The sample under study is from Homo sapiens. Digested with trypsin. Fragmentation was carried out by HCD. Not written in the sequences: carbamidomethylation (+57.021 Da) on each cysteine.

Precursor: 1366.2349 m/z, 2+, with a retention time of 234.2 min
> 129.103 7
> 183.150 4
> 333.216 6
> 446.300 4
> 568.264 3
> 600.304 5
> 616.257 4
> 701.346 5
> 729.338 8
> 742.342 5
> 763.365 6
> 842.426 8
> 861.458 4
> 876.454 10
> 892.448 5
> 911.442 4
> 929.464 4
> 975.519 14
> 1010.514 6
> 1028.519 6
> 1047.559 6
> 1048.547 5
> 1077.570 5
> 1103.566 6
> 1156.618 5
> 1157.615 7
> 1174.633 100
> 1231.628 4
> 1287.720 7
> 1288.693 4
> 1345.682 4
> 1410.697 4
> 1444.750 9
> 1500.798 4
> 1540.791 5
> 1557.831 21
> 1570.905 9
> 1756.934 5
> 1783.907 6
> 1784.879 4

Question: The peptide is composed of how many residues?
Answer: 23 residues.

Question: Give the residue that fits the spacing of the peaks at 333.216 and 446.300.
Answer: The match is leucine or isoleucine (L/I): gap 113.084, residue mass 113.084.

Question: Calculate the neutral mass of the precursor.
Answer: That works out to 2730.455 Da: (m/z − 1.00728) × 2.

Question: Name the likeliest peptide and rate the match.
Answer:
* KDQVEYLVQQNVIPPFCNLLSVK (99%)

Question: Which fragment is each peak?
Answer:
y1-H2O	129.103
y3	333.216
y4	446.300
b5	600.304
int. PPFCN	616.257
int. PPFCNL	729.338
b6	763.365
b7	876.454
b8	975.519
y9	1077.570
b9	1103.566
y10-H2O	1156.618
y10-NH3	1157.615
y10	1174.633
b10	1231.628
y11	1287.720
b11	1345.682
b12	1444.750
b13-NH3	1540.791
b13	1557.831
y15	1756.934

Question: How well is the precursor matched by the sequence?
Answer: The m/z should be 1366.2280 in theory, so the error is +5.0 ppm.